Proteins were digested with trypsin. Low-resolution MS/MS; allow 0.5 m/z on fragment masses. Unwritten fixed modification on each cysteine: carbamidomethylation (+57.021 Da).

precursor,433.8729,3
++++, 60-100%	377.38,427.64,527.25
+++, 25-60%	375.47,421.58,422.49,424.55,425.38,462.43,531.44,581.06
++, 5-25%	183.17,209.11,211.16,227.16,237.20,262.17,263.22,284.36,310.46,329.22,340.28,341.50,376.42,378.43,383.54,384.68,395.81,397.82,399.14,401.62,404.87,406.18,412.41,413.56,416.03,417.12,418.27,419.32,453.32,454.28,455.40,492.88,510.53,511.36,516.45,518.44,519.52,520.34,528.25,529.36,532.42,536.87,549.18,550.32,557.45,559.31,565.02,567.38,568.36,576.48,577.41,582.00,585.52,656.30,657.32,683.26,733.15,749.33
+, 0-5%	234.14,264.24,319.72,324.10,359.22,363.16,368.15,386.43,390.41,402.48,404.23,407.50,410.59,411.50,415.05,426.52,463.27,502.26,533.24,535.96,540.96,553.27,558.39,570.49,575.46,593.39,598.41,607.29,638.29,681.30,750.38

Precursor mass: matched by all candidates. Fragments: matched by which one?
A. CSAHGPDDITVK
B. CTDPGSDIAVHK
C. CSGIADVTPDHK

CTDPGSDIAVHK, labeled B. The counts of b and y ions that match are 6 for A, 15 for B and 7 for C.

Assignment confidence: firm
Fragment matches: 284.36 [y2], 377.38 [b3], 378.43 [b3 iso1], 454.28 [y4], 455.40 [y4 iso1], 462.43 [y9++], 531.44 [b5], 532.42 [b5 iso1], 567.38 [y5], 577.41 [b11++]